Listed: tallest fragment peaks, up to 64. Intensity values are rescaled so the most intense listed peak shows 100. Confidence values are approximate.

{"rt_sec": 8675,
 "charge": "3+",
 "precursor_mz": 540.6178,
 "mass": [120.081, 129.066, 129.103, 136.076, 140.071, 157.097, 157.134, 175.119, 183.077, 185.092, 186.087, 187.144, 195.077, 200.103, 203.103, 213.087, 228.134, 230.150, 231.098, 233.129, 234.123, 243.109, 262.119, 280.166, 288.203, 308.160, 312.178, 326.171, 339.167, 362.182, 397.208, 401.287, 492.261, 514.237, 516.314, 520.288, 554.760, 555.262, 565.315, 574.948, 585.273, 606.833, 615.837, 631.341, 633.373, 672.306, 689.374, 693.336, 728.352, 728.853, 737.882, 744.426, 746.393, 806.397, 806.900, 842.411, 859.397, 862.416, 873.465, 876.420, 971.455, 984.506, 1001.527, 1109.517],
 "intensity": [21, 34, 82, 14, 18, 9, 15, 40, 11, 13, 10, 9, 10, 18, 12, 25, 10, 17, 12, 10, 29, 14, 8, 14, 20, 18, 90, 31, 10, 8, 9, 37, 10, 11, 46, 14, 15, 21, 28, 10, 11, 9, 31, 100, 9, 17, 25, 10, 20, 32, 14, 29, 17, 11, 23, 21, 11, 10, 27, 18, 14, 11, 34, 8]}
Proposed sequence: GANFTKQELDDILR
Estimated confidence: confident
PTMs: none
Precursor mass error: +0.1 ppm
Intensity explained: 48%
Bond coverage: 12 of 13
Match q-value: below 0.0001
Stretches of unproven order: G1-A2
Fragment assignments:
175.119,y1
288.203,y2
401.287,y3
516.314,y4
631.341,y5
744.426,y6
873.465,y7
1001.527,y8
565.315,y9²⁺
615.837,y10²⁺
689.374,y11²⁺
746.393,y12²⁺
129.066,b2
243.109,b3
876.420,b8
984.506,y8-NH3
492.261,y8-H2O²⁺
606.833,y10-H2O²⁺
737.882,y12-NH3²⁺
859.397,b8-NH3
186.087,internal AN
230.150,internal TK
234.123,internal NF-CO
262.119,internal NF
120.081,imm(F)
Likely interfering peptide: ETLAQGVAYLHEGLSASDHR/4 at m/z 539.27, with b2 231.098, y2 312.178, y4 514.237, y5 585.273, y6 672.306, y8 842.411, y9 971.455

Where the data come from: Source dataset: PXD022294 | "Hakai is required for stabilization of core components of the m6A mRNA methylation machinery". Species sampled: Drosophila melanogaster. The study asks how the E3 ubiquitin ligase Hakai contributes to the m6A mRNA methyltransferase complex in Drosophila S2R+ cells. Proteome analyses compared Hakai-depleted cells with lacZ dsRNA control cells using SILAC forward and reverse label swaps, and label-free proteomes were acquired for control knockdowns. The sample: strain: S2R+; material: cells; genotype: control knockdown (lacZ dsRNA). Digestion of the proteins employed trypsin. Mass spectrometer: Q Exactive Plus. Fragmentation method: HCD.